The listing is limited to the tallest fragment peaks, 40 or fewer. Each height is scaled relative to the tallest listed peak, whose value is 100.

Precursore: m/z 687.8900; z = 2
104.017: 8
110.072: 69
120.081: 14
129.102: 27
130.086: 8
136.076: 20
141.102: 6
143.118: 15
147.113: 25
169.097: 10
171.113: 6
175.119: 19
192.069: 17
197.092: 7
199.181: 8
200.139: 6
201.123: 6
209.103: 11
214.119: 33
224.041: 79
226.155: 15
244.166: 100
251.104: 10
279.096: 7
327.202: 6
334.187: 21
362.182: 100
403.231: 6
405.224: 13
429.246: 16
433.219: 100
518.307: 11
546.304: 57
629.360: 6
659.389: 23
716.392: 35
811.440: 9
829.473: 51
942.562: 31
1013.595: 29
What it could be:
* [Gln->pyro-Glu]-QLHALLSTVGQPK, 99%
Calculated monoisotopic mass: 1373.7667 Da; Error: -0.9 ppm; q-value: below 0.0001; Protein match: tRNA threonylcarbamoyladenosine dehydratase (tcdA, O32037); Residues: 65-77; Precursor neutral mass: 1373.765 Da; Order taken from the database: Q1-H3, T8-V9, G10-Q11
Peak assignments: y1 at 147.113, y2 at 244.166, y4 at 429.246, y6 at 629.360, y7 at 716.392, y8 at 829.473, y9 at 942.562, y10 at 1013.595, b3 at 362.182, b4 at 433.219, b5 at 546.304, b6 at 659.389, y1-H2O at 129.102, y1-NH3 at 130.086, y2-H2O at 226.155, a3 at 334.187, a4 at 405.224, a5 at 518.307, int(LS) at 201.123, int(HA) at 209.103, immonium H at 110.072

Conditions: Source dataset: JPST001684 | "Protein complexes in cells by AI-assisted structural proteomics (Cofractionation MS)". The sample was obtained from Bacillus subtilis subsp. subtilis str. 168. Recorded for this sample: strain: 168. The peptides come from proteins digested with trypsin. Spectra from Q Exactive.